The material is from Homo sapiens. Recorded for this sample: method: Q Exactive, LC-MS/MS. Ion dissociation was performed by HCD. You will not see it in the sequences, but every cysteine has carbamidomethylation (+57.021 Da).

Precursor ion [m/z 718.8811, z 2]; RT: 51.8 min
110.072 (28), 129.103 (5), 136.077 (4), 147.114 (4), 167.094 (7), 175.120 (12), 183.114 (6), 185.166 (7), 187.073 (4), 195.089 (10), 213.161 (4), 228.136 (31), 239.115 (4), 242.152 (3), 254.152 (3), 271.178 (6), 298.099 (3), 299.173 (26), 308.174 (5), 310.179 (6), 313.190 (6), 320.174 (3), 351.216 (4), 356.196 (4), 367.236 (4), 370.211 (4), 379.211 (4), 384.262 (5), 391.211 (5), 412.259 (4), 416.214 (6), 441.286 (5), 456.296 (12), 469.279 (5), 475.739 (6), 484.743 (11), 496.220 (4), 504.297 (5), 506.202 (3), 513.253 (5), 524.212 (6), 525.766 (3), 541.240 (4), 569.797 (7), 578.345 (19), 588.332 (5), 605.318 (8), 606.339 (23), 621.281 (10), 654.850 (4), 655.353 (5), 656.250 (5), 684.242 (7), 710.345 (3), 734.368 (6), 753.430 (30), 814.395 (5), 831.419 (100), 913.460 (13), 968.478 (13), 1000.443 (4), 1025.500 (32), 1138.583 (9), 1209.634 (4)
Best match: GAVALGHPLGCTGAR (near certain, 99%)
Modifications: only the fixed ones; Elemental formula: C60H101N21O18S; Backbone bonds with an ion: 9 of 14; Protein's organism: Homo sapiens; Order taken from the database: G1-A2, G10-A14
Peak annotations: {"175.120": "y1+", "621.281": "y6+", "734.368": "y7+", "831.419": "y8+", "416.214": "y8++", "968.478": "y9+", "484.743": "y9++", "1025.500": "y10+", "513.253": "y10++", "1138.583": "y11+", "569.797": "y11++", "1209.634": "y12+", "605.318": "y12++", "654.850": "y13++", "228.136": "b3+", "299.173": "b4+", "412.259": "b5+", "469.279": "b6+", "606.339": "b7+", "814.395": "y8-NH3+", "475.739": "y9-H2O++", "588.332": "b7-H2O+", "271.178": "a4+", "384.262": "a5+", "441.286": "a6+", "578.345": "a7+", "167.094": "internal GH-CO", "195.089": "internal GH", "242.152": "internal AVA", "308.174": "internal LGH", "379.211": "internal ALGH", "110.072": "immonium H", "655.353": "y13++ M+1"}